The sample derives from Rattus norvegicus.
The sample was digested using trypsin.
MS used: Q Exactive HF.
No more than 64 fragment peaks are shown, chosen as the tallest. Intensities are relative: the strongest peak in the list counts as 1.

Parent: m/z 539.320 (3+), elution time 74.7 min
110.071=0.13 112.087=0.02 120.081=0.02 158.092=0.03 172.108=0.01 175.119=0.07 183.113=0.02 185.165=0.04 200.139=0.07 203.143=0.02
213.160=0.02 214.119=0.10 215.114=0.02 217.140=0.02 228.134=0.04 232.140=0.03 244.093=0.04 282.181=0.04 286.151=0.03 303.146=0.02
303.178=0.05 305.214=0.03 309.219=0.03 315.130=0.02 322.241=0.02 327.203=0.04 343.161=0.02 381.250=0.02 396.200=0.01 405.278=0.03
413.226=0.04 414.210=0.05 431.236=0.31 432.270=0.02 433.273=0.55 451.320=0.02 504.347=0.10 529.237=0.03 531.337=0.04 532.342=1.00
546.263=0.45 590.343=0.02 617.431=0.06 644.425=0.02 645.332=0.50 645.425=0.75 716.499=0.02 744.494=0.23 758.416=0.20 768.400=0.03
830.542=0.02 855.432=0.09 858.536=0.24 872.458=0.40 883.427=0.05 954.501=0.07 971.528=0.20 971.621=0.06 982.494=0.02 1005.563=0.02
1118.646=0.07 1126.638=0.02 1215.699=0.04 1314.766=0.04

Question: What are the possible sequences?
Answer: [TMTpro]-QVIVNLVDQAGR
Conf.: confident

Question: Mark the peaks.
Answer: y1 at 175.119; y2 at 232.140; y3 at 303.178; y4 at 431.236; y5 at 546.263; y6 at 645.332; y7 at 758.416; y8 at 872.458; y9 at 971.528; b1 at 433.273; b2 at 532.342; b3 at 645.425; b4 at 744.494; b5 at 858.536; b6 at 971.621; y1-NH3 at 158.092; y2-NH3 at 215.114; y3-NH3 at 286.151; y4-H2O at 413.226; y4-NH3 at 414.210; y5-NH3 at 529.237; y8-NH3 at 855.432; y9-NH3 at 954.501; a1 at 405.278; a2 at 504.347; a3 at 617.431; a4 at 716.499; a5 at 830.542; VI-CO internal at 185.165; NL-CO internal at 200.139; VI internal at 213.160; VN internal at 214.119; NL internal at 228.134; DQ internal at 244.093; DQA internal at 315.130; IVN internal at 327.203; VDQ internal at 343.161; imm R-NH3 at 112.087; tag ion at 305.214

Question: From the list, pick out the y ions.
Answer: y1, y2, y3, y4, y5, y6, y7, y8 and y9.